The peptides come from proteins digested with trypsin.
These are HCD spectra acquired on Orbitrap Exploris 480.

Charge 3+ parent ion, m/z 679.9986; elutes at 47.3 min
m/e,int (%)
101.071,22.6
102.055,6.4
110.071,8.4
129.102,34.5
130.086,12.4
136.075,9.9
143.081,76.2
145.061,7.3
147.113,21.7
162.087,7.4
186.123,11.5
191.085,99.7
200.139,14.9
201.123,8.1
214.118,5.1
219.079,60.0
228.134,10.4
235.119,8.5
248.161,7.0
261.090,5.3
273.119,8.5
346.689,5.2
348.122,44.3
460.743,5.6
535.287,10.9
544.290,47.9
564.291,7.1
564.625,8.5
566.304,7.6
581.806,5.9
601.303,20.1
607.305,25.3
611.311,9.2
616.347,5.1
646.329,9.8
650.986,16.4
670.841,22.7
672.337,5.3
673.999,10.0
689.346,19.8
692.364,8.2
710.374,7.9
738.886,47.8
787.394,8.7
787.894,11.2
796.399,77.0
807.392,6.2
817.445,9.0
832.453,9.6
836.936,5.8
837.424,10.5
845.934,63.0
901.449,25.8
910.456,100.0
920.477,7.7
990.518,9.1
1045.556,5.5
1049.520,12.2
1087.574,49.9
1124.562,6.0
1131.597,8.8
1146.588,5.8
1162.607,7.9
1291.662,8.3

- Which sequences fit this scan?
  SMEVDGKEIEIDRSNSTK [99%]

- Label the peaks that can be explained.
  910.456 -> y16²⁺ | 191.085 -> a2 | 796.399 -> y14²⁺ | 845.934 -> y15²⁺ | 219.079 -> b2 | 738.886 -> y13²⁺ | 348.122 -> b3 | 129.102 -> y1-H2O | 901.449 -> y16-H2O²⁺ | 607.305 -> y16³⁺ | 147.113 -> y1 | 650.986 -> y17³⁺ | 130.086 -> y1-NH3 | 1049.520 -> y9 | 186.123 -> GK internal | 787.894 -> y14-H2O²⁺ isotope | 837.424 -> y15-NH3²⁺ | 673.999 -> precursor-H2O³⁺ | 646.329 -> y11²⁺ | 787.394 -> y14-H2O²⁺ | 564.625 -> y15³⁺ isotope | 692.364 -> y6 | 1162.607 -> y10 | 710.374 -> y12²⁺ | 920.477 -> y8 | 564.291 -> y15³⁺ | 248.161 -> y2 | 102.055 -> immonium E | 807.392 -> y7 | 581.806 -> y10²⁺ | 460.743 -> y8²⁺ | 261.090 -> ME internal | 346.689 -> y6²⁺
Probable second peptide in the scan: SGQPGTSTNLEIR/2 at m/z 680.35, with 145.061 -> b2 | 273.119 -> b3 | 832.453 -> y7 | 990.518 -> y9 | 1087.574 -> y10